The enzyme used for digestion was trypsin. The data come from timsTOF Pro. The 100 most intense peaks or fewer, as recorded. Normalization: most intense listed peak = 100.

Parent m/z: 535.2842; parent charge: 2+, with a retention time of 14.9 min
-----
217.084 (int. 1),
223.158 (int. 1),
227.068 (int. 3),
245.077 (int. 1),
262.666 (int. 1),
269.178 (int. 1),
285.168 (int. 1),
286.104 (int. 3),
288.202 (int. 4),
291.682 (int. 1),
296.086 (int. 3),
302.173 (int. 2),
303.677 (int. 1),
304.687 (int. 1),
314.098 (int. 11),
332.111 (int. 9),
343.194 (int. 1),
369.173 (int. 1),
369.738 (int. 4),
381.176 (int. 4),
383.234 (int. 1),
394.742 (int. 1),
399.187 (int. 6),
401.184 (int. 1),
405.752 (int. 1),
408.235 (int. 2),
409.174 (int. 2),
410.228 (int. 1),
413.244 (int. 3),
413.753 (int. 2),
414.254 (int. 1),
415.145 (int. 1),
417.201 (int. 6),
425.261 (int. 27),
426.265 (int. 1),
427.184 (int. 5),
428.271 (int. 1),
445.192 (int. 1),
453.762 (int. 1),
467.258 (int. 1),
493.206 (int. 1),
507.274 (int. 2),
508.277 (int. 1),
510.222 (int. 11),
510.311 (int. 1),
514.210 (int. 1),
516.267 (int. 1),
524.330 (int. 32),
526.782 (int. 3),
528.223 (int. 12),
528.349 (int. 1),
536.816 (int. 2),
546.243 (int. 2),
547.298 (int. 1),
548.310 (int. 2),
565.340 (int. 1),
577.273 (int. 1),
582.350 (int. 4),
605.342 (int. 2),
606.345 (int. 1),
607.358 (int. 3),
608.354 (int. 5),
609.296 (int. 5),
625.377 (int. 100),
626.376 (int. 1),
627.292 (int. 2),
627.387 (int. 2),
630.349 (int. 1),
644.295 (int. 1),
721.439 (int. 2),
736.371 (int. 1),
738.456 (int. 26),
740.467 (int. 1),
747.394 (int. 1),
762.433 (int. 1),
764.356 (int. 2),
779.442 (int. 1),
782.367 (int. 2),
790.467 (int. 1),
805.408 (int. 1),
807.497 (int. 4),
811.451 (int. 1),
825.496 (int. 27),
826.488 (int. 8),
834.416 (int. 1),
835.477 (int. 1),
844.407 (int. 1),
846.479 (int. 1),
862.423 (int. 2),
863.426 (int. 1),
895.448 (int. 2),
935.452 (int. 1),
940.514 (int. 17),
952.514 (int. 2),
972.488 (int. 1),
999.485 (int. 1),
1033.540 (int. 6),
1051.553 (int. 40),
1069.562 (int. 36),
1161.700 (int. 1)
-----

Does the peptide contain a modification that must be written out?
No.

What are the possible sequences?
EDSITVHIR - 0.99

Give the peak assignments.
288.202 y2+, 425.261 y3+, 524.330 y4+, 262.666 y4++, 625.377 y5+, 738.456 y6+, 369.738 y6++, 825.496 y7+, 413.244 y7++, 940.514 y8+, 245.077 b2+, 332.111 b3+, 445.192 b4+, 546.243 b5+, 782.367 b7+, 895.448 b8+, 408.235 y3-NH3+, 607.358 y5-H2O+, 608.354 y5-NH3+, 721.439 y6-NH3+, 807.497 y7-H2O+, 227.068 b2-H2O+, 314.098 b3-H2O+, 427.184 b4-H2O+, 528.223 b5-H2O+, 627.292 b6-H2O+, 764.356 b7-H2O+, 217.084 a2+, 526.782 precursor-NH3++, 1069.562 precursor+, 302.173 int SIT, 426.265 y3+ 13C, 626.376 y5+ 13C

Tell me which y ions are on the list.
y2, y3, y4, y5, y6, y7 and y8.

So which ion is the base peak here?
Peak at m/z 625.377, assigned y5+: the last 5 residues (TVHIR), charge 1+.